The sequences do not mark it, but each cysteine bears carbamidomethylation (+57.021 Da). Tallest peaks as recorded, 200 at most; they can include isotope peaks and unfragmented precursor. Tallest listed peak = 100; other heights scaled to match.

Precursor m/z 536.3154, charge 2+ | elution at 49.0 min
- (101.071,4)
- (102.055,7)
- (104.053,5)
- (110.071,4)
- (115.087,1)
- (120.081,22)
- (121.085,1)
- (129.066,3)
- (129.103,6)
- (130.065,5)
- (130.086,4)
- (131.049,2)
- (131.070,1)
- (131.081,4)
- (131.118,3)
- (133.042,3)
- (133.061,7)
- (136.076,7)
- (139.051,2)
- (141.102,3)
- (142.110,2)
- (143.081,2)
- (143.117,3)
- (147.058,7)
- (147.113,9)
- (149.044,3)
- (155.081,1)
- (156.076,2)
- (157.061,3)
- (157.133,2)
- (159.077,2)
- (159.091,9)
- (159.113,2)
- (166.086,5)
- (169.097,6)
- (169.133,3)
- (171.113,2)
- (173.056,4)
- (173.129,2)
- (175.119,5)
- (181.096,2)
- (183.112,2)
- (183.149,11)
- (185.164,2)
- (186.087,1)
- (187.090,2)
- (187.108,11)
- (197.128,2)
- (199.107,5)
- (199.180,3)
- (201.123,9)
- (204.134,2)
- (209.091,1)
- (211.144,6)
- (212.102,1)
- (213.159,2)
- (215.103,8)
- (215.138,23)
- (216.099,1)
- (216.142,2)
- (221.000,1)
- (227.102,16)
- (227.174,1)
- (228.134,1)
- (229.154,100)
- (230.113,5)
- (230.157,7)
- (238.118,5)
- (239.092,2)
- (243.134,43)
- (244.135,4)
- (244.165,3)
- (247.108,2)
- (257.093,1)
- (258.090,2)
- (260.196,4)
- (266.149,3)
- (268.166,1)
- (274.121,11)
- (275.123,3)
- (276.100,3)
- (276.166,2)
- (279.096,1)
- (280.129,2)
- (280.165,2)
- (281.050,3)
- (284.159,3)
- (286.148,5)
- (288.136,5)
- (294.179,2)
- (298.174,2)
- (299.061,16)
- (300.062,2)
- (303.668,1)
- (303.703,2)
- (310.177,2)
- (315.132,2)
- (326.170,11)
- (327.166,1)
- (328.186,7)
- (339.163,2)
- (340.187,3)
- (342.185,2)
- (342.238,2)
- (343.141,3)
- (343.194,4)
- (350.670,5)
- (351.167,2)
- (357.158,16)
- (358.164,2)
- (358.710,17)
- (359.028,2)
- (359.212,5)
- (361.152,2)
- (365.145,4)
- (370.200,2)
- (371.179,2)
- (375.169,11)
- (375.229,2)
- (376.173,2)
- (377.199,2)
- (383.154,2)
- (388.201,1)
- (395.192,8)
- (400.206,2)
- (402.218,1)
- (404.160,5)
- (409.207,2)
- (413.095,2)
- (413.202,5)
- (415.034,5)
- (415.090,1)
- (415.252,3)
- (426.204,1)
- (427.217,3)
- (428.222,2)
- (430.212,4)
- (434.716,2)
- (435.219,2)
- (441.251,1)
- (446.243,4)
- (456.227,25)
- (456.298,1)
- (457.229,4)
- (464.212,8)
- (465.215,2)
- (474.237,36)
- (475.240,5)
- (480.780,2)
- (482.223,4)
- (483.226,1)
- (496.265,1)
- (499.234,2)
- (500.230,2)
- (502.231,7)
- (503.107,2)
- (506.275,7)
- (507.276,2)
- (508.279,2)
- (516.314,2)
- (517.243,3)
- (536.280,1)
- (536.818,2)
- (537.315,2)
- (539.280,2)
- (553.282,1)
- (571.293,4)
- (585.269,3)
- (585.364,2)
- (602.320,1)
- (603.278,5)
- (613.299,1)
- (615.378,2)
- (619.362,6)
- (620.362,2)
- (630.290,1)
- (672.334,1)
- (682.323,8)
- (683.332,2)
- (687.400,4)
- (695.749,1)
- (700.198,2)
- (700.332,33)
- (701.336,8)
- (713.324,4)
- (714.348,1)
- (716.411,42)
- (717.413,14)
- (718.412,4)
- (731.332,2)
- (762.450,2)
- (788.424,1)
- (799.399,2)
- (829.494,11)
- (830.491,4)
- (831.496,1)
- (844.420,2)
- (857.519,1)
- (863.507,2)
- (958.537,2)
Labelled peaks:
imm. E	102.055
imm. M	104.053
y1	175.119
a2	215.138
a2 iso1	216.142
b2	243.134
b2 iso1	244.135
y2	276.166
internal-ELP	340.187
internal-PLM	342.185
y6(2+)	358.710
y6(2+) iso1	359.212
y7(2+)	415.252
internal-PLMV	441.251
y4	506.275
y4 iso1	507.276
y5	619.362
y5 iso1	620.362
y6	716.411
y6 iso1	717.413
y6 iso2	718.412
y7	829.494
y7 iso1	830.491
y7 iso2	831.496
y8	958.537
Hits: {"LELPLMVTR": "98%"}
Modified residues: none; Molecular formula: C48H86N12O13S; Calculated monoisotopic mass: 1070.6158 Da; Mass error: +0.4 ppm; Cleavages seen: 7 of 8; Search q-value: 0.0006; Observed mass: 1070.616 Da

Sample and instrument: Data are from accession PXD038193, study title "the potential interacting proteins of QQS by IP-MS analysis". Sample species: Arabidopsis thaliana. Sample details: material: anthers; time: flower stage 12-15; genotype: QQS overexpression (35S:QQS-Flag); extract: anti-FLAG immunoprecipitation. Proteolysis was carried out with trypsin. Instrument used: LTQ. Fragmentation used: HCD.